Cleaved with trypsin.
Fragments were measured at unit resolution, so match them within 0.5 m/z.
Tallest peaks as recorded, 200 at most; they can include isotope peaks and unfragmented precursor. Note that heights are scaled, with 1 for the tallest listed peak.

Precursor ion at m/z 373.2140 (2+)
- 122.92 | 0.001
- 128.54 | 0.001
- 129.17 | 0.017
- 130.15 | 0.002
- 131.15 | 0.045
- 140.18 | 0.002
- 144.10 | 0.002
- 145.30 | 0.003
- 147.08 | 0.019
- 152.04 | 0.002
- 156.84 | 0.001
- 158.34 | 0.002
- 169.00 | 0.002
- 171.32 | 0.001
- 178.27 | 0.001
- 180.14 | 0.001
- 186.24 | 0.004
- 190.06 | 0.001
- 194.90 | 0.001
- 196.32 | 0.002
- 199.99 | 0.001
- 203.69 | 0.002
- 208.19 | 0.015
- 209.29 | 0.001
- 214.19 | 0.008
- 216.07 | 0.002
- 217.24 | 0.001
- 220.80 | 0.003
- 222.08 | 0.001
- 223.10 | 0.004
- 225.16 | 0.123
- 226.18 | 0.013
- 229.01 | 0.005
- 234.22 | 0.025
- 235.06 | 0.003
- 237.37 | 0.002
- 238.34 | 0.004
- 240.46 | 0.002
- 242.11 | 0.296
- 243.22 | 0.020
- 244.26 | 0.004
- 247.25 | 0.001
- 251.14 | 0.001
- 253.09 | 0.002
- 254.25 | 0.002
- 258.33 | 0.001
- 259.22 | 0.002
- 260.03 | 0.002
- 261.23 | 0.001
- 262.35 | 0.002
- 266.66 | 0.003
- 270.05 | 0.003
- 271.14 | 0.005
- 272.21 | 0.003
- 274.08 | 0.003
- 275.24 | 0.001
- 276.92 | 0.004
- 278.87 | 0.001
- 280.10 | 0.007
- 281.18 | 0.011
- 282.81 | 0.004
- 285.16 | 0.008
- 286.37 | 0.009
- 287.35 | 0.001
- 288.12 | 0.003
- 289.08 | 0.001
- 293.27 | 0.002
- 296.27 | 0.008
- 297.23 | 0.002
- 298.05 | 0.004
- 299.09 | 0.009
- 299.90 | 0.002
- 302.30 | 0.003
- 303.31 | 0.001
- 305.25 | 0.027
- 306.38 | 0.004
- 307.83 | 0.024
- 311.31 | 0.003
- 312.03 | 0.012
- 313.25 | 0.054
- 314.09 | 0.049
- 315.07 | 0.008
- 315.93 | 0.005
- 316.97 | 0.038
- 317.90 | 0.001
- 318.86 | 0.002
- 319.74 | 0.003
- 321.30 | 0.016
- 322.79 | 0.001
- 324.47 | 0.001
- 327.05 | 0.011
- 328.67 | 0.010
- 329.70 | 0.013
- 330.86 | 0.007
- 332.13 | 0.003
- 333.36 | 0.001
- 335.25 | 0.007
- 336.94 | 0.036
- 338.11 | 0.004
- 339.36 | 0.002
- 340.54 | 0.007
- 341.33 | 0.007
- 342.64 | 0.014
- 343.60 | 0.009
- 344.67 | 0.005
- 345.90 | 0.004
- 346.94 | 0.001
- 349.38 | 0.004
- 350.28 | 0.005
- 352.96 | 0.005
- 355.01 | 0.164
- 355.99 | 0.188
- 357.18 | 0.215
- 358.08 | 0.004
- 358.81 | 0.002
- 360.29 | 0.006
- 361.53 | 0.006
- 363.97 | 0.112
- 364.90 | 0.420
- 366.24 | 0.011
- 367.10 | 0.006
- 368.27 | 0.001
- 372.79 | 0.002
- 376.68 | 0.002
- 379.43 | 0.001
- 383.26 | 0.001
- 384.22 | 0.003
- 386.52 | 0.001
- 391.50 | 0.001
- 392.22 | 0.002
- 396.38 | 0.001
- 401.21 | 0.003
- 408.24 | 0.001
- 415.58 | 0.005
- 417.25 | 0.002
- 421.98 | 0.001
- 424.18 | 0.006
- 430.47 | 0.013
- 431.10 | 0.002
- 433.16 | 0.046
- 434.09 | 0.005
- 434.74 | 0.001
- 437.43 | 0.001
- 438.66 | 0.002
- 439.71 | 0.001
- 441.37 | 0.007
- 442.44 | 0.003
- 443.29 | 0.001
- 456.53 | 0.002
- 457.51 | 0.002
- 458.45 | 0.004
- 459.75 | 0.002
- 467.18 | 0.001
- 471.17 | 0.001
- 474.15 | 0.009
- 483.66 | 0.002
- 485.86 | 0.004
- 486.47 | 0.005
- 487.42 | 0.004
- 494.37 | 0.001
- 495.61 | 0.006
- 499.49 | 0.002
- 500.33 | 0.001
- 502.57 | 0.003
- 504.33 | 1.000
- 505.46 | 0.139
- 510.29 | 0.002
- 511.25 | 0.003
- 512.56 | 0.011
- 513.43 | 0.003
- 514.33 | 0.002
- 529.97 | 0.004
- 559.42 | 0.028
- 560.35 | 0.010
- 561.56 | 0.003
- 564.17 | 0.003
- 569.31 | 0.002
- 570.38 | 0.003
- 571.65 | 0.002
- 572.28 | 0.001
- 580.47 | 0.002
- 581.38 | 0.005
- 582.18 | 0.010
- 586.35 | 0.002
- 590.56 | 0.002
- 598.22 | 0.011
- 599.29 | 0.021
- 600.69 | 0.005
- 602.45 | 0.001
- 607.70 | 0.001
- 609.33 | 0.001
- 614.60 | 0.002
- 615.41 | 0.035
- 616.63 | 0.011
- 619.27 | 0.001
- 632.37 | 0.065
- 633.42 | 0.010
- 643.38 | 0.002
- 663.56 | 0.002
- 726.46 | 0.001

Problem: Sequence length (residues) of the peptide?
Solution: A total of 7 residues.

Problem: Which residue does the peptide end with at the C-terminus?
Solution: Lysine (K).

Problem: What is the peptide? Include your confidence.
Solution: LQAQASK [99%]

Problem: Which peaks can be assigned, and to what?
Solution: 225.16 [b2-NH3], 234.22 [y2], 242.11 [b2], 305.25 [y3], 307.83 [y6-H2O(2+)], 313.25 [b3], 316.97 [y6(2+)], 363.97 [p-H2O(2+)], 433.16 [y4], 434.09 [y4 isotope], 504.33 [y5], 505.46 [y5 isotope], 599.29 [b6], 615.41 [y6-NH3], 632.37 [y6], 633.42 [y6 isotope]

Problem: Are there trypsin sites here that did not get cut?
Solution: No missed sites.

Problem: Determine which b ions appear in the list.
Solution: b2, b3 and b6.

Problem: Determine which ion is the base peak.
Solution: Peak m/z 504.33 -> y5: the last 5 residues (AQASK), charge 1+.